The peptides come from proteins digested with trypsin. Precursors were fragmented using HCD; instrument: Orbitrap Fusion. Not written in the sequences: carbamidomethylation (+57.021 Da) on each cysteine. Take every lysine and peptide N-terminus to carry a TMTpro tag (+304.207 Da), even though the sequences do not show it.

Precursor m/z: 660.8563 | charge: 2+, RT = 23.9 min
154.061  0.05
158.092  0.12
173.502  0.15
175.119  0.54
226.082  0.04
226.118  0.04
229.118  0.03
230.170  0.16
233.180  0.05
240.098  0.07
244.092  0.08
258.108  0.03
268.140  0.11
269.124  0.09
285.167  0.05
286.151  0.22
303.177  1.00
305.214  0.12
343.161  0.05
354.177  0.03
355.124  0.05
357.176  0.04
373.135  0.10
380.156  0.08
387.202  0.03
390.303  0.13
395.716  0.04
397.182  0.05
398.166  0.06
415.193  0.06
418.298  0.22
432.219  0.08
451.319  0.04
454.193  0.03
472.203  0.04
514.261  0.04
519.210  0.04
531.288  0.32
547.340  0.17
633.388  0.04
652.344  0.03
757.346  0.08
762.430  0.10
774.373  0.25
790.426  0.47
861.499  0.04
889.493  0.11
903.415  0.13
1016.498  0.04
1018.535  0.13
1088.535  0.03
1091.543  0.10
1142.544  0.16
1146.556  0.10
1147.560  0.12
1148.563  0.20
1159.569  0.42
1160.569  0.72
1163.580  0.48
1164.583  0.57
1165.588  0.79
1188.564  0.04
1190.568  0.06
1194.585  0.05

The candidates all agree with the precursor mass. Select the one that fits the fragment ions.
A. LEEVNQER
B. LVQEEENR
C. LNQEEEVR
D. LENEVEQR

D, sequence LENEVEQR.

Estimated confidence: 99%
Peak assignments:
| m/z | ion |
|---|---|
| 175.119 | y1 |
| 303.177 | y2 |
| 432.219 | y3 |
| 531.288 | y4 |
| 774.373 | y6 |
| 903.415 | y7 |
| 418.298 | b1 |
| 547.340 | b2 |
| 790.426 | b4 |
| 889.493 | b5 |
| 1018.535 | b6 |
| 158.092 | y1-NH3 |
| 285.167 | y2-H2O |
| 286.151 | y2-NH3 |
| 415.193 | y3-NH3 |
| 514.261 | y4-NH3 |
| 757.346 | y6-NH3 |
| 390.303 | a1 |
| 633.388 | a3 |
| 762.430 | a4 |
| 861.499 | a5 |
| 652.344 | p-NH3++ |
| 226.082 | internal EN-H2O |
| 229.118 | internal EV |
| 240.098 | internal EQ-H2O |
| 244.092 | internal EN |
| 258.108 | internal EQ |
| 343.161 | internal NEV |
| 355.124 | internal ENE-H2O |
| 357.176 | internal VEQ |
| 373.135 | internal ENE |
| 472.203 | internal ENEV |
| 305.214 | whole tag |